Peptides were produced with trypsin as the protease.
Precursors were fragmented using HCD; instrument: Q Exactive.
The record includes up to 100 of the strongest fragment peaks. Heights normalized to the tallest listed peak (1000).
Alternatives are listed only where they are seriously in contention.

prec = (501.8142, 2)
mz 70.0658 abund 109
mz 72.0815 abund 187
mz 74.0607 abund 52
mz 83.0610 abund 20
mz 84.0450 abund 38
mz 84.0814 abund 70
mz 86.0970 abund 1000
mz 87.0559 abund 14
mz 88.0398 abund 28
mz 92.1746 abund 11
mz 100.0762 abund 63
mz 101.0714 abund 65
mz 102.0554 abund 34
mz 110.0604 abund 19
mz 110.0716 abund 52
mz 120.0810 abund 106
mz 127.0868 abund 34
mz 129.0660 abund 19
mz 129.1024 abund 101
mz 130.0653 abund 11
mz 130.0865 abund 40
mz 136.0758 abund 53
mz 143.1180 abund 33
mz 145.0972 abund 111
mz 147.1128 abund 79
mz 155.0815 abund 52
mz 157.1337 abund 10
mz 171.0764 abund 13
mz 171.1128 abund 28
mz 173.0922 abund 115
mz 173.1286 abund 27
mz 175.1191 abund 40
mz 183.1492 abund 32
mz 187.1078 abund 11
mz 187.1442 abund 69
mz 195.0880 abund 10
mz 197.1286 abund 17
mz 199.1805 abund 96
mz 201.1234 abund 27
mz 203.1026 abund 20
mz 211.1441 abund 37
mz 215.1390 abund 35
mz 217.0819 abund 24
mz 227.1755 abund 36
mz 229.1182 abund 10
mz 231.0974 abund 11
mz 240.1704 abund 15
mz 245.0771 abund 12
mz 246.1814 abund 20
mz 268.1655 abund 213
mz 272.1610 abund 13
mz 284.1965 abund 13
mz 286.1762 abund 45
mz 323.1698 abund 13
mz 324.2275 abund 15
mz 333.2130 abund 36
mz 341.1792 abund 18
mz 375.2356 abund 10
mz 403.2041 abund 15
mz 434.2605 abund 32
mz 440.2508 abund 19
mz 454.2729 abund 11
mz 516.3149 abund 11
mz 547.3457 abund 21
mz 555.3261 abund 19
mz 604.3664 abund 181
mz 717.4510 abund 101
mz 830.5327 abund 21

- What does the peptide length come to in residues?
  It has 10 residues.

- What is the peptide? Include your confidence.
  ATILGLTSVK [99%]

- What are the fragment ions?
  86.0970  immonium L/I
268.1655  b3-H2O+
72.0815  immonium V
604.3664  y6+
173.0922  b2+
145.0972  a2+
717.4510  y7+
129.1024  y1-H2O+
199.1805  internal IL-CO
147.1128  y1+
84.0814  immonium K-NH3
187.1442  internal TI-CO
155.0815  b2-H2O+
74.0607  immonium T
286.1762  b3+
130.0865  y1-NH3+
333.2130  y3+
227.1755  internal IL
215.1390  internal TI
143.1180  internal LG-CO
434.2605  y4+
171.1128  internal LG
547.3457  y5+
830.5327  y8+
246.1814  y2+
197.1286  internal TI-H2O
272.1610  internal GLT
284.1965  internal ILG
187.1078  internal SV

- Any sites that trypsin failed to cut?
  No missed sites.

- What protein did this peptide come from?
  Small ribosomal subunit protein uS5 (rpsE, B6EPU2), residues 139 to 148.

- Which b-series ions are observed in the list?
  b2 and b3.

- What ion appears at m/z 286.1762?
  That's b3+ at m/z 286.1762, in other words the first 3 residues (ATI), charge 1+.